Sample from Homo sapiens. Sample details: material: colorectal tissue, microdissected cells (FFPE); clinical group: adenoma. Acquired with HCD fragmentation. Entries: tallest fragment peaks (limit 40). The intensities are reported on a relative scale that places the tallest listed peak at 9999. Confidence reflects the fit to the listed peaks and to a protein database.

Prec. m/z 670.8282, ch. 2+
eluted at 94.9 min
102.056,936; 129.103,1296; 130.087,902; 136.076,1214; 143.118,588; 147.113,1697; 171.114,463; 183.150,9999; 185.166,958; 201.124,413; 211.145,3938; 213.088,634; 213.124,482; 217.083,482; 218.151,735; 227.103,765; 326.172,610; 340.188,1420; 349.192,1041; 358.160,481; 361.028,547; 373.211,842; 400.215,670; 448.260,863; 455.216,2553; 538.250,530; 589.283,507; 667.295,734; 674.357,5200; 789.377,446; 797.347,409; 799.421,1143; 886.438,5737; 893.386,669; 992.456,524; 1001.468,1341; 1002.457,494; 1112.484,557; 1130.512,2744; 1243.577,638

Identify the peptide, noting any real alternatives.
PIEDPDPEVMAK (confidence 99%)

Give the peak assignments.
{"imm E": 102.056, "y1-18": 129.103, "y1-17": 130.087, "y1": 147.113, "a2": 183.150, "y2-17": 201.124, "b2": 211.145, "DP internal": 213.088, "y2": 218.151, "PE internal": 227.103, "PEV internal": 326.172, "b3": 340.188, "y3": 349.192, "IED internal": 358.160, "y4": 448.260, "b4": 455.216, "PDPEV internal": 538.250, "b6": 667.295, "y6": 674.357, "y7": 789.377, "y8": 886.438, "b8": 893.386, "b9": 992.456, "y9": 1001.468, "y10": 1130.512}

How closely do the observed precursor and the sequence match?
By calculation the m/z is 670.8238, which means an error of +6.6 ppm.

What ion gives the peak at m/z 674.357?
The peak at m/z 674.357 belongs to y6, i.e. the last 6 residues (PEVMAK), charge 1+.